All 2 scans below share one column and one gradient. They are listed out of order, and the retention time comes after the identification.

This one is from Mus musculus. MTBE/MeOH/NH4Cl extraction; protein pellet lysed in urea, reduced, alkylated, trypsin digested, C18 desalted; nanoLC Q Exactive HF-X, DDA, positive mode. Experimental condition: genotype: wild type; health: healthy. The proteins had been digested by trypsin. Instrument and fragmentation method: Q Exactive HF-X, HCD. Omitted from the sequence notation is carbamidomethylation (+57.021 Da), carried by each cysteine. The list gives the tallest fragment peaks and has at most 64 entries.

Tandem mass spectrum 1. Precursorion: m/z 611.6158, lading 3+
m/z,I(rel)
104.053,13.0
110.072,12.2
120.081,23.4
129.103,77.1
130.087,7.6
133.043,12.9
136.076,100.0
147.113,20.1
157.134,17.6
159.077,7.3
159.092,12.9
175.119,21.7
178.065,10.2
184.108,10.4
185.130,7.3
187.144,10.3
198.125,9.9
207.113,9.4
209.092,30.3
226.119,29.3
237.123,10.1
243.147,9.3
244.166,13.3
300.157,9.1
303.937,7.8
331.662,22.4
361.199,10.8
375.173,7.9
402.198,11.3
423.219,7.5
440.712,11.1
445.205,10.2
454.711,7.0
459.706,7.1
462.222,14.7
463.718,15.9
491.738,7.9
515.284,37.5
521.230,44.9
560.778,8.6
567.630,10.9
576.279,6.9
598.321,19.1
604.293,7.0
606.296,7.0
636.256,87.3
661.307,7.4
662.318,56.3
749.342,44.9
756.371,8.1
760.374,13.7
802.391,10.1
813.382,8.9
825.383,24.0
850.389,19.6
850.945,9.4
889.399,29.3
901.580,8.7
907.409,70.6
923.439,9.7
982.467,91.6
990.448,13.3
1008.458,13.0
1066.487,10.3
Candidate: KGTDIM[+15.9949]YTGTLDCWR (0.99)
Labelled peaks:
  104.053 immonium M
  133.043 immonium C(cam)
  136.076 immonium Y
  159.077 GT internal
  159.092 immonium W
  175.119 y1
  331.662 b6++
  361.199 y2
  375.173 y5++
  402.198 b4
  445.205 y7-H2O++
  454.711 b8-H2O++
  463.718 b8++
  515.284 b5
  521.230 y3
  598.321 b6-CH4SO
  636.256 y4
  662.318 b6
  749.342 y5
  825.383 b7
  850.389 y6
  889.399 y7-H2O
  907.409 y7
  990.448 y8-H2O
  1008.458 y8
  1066.487 b10-H2O
Retention time: 69.9 min

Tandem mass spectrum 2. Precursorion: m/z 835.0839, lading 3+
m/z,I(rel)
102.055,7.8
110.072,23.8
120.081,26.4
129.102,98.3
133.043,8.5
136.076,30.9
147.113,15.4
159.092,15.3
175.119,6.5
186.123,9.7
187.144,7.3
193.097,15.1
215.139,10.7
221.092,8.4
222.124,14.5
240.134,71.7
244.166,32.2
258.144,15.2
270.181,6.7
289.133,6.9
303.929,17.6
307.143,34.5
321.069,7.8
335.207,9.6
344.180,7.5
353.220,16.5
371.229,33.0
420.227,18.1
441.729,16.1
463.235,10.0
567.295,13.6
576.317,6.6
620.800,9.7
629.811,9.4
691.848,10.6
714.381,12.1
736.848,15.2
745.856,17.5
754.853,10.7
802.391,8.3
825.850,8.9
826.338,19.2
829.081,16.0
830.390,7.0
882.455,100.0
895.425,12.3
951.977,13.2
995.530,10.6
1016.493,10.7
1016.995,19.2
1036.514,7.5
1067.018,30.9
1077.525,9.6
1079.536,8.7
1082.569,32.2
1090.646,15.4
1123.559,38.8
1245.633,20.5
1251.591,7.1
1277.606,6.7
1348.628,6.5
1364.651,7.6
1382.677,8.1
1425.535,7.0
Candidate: EKLTELMFEHYSIPAFFLCK (0.99)
Labelled peaks:
  102.055 a1
  110.072 immonium H
  120.081 immonium F
  129.102 y1-H2O
  133.043 immonium C(cam)
  136.076 immonium Y
  147.113 y1
  187.144 LT-CO internal
  215.139 LT internal
  240.134 b2-H2O
  258.144 b2
  289.133 y2-H2O
  307.143 y2
  344.180 LTE internal
  353.220 b3-H2O
  371.229 b3
  420.227 y3
  441.729 y7++
  463.235 PAFF internal
  567.295 y4
  576.317 PAFFL internal
  620.800 b10-H2O++
  629.811 b10++
  691.848 y11++
  745.856 b12-H2O++
  754.853 b12++
  802.391 b13-H2O++
  829.081 p-H2O+++
  882.455 y7
  895.425 y14++
  995.530 y8
  1016.493 y16++
  1016.995 y16++ isotope
  1067.018 y17++
  1082.569 y9
  1123.559 y18++
  1245.633 y10
Retention time: 111.6 min